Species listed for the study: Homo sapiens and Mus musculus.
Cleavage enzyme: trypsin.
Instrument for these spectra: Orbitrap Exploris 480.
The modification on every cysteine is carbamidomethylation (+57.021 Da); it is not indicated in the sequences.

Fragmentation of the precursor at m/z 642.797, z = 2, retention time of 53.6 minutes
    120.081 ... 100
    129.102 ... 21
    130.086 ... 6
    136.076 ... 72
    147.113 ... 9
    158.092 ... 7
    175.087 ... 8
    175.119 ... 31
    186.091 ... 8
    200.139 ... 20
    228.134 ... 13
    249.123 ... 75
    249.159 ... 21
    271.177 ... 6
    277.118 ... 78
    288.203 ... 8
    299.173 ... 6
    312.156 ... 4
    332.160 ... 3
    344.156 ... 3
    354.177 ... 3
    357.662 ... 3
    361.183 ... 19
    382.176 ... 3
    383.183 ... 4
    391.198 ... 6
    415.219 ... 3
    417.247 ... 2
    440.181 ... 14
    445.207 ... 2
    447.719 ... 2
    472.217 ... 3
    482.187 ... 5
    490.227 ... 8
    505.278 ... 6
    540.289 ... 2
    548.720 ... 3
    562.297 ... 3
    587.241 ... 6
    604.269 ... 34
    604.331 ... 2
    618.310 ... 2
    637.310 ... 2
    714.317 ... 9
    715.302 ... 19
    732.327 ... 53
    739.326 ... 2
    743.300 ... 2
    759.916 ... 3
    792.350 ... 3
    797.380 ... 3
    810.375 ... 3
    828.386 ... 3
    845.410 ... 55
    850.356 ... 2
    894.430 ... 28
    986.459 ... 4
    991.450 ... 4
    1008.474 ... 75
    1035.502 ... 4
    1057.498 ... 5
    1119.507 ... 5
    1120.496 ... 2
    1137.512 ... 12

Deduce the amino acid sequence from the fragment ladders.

The 2+ precursor ion, m/z 642.797, has neutral mass 1283.579 Da.

From a start of water plus a proton (19.018), the y ions read from the C-terminal end:
y1 175.119: +156.101 = R
y(n) 361.183: +186.064 = a gap (could be W, or A + D, or E + G, in either order)
y(n) 490.227: +129.044 = E
y(n) 604.269: +114.042 = N
y(n) 732.327: +128.058 = Q
y(n) 845.410: +113.083 = L/I
y(n) 1008.474: +163.064 = Y
y(n) 1137.512: +129.038 = E
From the last y ion to the whole peptide (MH+): 147.07 = F

The b ladder begins at 1.007 (a proton) and is read from the N-terminus:
b2 277.118: +276.111 = a gap (could be E + F, in either order)
b3 440.181: +163.063 = Y

The steps fix FEYLQNE[gap 186.064]R, where a mass stands for residues that they leave open. Read L as L or I.

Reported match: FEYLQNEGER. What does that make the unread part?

- GE: calculated 186.064, observed 186.064
Its calculated mass is 1283.578 Da, and the precursor gives 1283.579.

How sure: 99%
Peak annotations:
y1+: 175.119
y3+: 361.183
y4+: 490.227
y5+: 604.269
y6+: 732.327
y7+: 845.410
y8+: 1008.474
y9+: 1137.512
b2+: 277.118
b3+: 440.181
y1-NH3+: 158.092
y3-NH3+: 344.156
y4-H2O+: 472.217
y5-NH3+: 587.241
y6-H2O+: 714.317
y6-NH3+: 715.302
y6-H2O++: 357.662
y7-NH3+: 828.386
y8-NH3+: 991.450
y9-H2O+: 1119.507
y9-NH3+: 1120.496
a2+: 249.123
immonium F: 120.081
immonium Y: 136.076